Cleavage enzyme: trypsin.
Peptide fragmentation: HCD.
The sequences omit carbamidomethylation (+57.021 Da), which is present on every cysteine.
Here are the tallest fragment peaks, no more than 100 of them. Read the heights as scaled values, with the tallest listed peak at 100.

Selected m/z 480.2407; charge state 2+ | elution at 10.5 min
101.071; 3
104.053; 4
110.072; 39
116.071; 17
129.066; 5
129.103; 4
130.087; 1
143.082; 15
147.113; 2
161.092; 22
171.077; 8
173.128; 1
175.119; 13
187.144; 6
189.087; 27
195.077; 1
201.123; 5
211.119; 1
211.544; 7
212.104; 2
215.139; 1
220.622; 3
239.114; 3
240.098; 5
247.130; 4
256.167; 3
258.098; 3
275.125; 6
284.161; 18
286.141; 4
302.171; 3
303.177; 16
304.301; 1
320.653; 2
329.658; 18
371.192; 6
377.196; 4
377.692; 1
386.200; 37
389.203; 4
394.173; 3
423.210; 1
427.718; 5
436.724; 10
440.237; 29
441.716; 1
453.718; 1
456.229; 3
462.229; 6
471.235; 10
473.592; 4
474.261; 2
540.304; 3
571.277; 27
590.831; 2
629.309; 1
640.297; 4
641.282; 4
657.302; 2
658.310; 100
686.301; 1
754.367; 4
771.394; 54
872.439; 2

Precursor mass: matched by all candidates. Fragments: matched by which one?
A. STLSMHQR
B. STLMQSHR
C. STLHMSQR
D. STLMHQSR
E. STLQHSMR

Option A: STLSMHQR.

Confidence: very strong, 99%
Interpreted peaks:
  101.071 immonium Q
  104.053 immonium M
  110.072 immonium H
  161.092 a2
  171.077 b2-H2O
  173.128 internal LS-CO
  175.119 y1
  187.144 internal TL-CO
  189.087 b2
  201.123 internal LS
  215.139 internal TL
  284.161 b3-H2O
  286.141 y4²⁺
  302.171 b3
  303.177 y2
  320.653 y5-H2O²⁺
  329.658 y5²⁺
  371.192 b4-H2O
  377.196 y6-H2O²⁺
  386.200 y6²⁺
  389.203 b4
  423.210 y3-NH3
  427.718 y7-H2O²⁺
  436.724 y7²⁺
  440.237 y3
  471.235 precursor-H2O²⁺
  571.277 y4
  629.309 a6
  640.297 y5-H2O
  641.282 y5-NH3
  657.302 b6
  658.310 y5
  754.367 y6-NH3
  771.394 y6
  872.439 y7